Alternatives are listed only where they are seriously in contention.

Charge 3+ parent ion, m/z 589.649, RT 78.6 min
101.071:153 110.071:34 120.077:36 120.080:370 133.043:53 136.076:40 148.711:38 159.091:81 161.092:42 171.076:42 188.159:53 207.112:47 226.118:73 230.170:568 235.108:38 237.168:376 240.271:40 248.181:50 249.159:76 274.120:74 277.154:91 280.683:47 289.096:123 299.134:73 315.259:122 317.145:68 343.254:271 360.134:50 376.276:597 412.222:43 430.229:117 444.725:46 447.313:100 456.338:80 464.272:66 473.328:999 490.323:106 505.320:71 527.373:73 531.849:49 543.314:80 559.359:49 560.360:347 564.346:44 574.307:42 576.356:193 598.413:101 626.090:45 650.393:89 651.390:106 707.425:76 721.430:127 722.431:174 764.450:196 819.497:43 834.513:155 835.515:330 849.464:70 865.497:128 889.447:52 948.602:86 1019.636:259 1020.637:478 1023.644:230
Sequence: TSQLLC[Carbamidomethyl]QATGFSPK[TMT6plex] (99%)
PTMs: carbamidomethylation on C6 and a TMT 6/10/11-plex tag on K14
Monoisotopic mass: 1765.9236 Da
Matched intensity: 52%
Cleavages seen: 9 of 13
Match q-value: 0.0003
Protein: Ig-like domain-containing protein (A0ABI7Y275)
Position in protein: 107-120
Taxon: Felis catus
Observed mass: 1765.925 Da
Stretches of unproven order: T1-Q3, C6-A8
Peak assignments:
101.07  Imm-Q
120.08  Imm-F
133.04  Imm-C(cam)
161.09  a2
171.08  b2-H2O
207.11  internal FS-CO
230.17  tag ion
235.11  internal FS
237.17  y2++
274.12  internal LC[Carbamidomethyl]
280.68  y3++
289.10  internal C[Carbamidomethyl]Q
299.13  b3-H2O
317.15  b3
360.13  internal C[Carbamidomethyl]QA
376.28  y1
412.22  b4-H2O
430.23  b4
473.33  y2
543.31  b5
560.36  y3
707.43  y4
764.45  y5
865.50  y6

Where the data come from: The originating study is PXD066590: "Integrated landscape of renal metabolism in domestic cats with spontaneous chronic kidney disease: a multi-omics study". Organism(s): Felis catus. Conditions of this sample: material: kidney medulla. The proteins underwent trypsin digestion. What were the spectra measured on? Orbitrap Fusion Lumos.